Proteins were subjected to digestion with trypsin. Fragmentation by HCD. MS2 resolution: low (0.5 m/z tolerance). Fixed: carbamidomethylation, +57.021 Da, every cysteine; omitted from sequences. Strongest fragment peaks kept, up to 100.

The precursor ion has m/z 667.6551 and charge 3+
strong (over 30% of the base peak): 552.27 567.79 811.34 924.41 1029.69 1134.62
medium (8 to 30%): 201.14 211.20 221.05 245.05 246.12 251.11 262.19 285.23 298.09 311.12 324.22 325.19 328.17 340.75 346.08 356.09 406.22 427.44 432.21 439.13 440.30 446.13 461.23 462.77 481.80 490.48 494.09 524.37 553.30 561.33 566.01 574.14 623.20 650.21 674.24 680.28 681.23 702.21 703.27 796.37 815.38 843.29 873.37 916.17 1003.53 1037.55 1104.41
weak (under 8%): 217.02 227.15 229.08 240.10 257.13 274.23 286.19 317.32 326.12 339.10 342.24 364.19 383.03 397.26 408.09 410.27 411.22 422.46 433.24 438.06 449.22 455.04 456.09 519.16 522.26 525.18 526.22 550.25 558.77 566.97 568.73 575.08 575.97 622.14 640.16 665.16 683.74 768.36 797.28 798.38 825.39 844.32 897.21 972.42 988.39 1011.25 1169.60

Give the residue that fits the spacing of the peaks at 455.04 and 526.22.
The residue matching the gap of 71.18 is alanine (A), residue mass 71.04.

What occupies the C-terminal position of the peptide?
R, arginine.

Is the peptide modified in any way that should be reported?
No, none to report.

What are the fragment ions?
274.23  y2 +VR
494.09  y4 +GY
623.20  y5 +E
680.28  y6 +G
340.75  y6^2
843.29  y7 +Y
674.24  y12^2
285.23  b3 +ANV
356.09  b4 +A
455.04  b5 +V
526.22  b6 +A
768.36  b9 +AGN
339.10  b4-17
1029.69  y9 or b12
681.23  y6 iso1
844.32  y7 iso1

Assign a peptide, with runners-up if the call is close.
ANVAVAAGNGFGEYGEGYVR
How sure: secure

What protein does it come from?
L-glutamine--4-(methylsulfanyl)-2-oxobutanoate aminotransferase (mtnE, O31665), residues 347 to 366.

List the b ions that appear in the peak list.
b3, b4, b5, b6 and b9.